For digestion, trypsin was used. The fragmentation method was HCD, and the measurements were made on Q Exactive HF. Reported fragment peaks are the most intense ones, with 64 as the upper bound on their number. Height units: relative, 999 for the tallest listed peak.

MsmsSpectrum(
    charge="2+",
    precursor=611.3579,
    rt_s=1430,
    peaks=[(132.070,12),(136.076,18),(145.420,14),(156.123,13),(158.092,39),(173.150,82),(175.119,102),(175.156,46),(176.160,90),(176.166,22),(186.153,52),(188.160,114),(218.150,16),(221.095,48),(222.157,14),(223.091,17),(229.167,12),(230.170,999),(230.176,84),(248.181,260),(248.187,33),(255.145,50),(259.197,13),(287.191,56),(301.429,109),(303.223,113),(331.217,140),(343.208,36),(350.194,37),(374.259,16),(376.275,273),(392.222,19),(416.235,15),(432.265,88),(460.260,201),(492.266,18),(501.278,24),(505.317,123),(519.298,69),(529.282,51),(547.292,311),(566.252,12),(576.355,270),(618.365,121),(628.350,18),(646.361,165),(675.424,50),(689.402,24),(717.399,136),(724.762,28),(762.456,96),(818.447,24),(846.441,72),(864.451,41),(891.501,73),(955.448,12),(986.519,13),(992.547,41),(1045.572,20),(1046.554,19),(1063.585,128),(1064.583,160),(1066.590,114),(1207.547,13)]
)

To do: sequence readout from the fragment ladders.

The neutral mass calculated from the precursor m/z 611.3579 and charge 2+ is 1220.701 Da.

y-ion series, C-terminus onward, starting at 19.018 (water plus a proton):
y1 376.275: +357.257 = K(+229.16)
y2 505.317: +129.042 = E
y3 576.355: +71.038 = A
y4 675.424: +99.069 = V
y5 762.456: +87.032 = S
y6 891.501: +129.045 = E
MH+ - last y ion: 330.21 = T with the terminal +229.16

b ions, from the N-terminus, starting at a proton (1.007):
b1 331.217: +330.210 = T with the terminal +229.16
b2 460.260: +129.043 = E
b3 547.292: +87.032 = S
b4 646.361: +99.069 = V
b5 717.399: +71.038 = A
b6 846.441: +129.042 = E
Delta mass, final b ion to full peptide (MH+ minus water): 357.26 = K(+229.16)

Assigned peptide (tmt)-TESVAEK(tmt), theoretical mass 1220.702 Da.

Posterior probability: 0.99
Peak annotations:
cleaved tag 230.170
b3 547.292
y1 376.275
y3 576.355
b2 460.260
b4 646.361
b1 331.217
b5 717.399
y2 505.317
a4 618.365
a1 303.223
y5 762.456
a2 432.265
y6 891.501
b6 846.441
a3 519.298
b3-H2O 529.282
y4 675.424
a6 818.447
a5 689.402
b4-H2O 628.350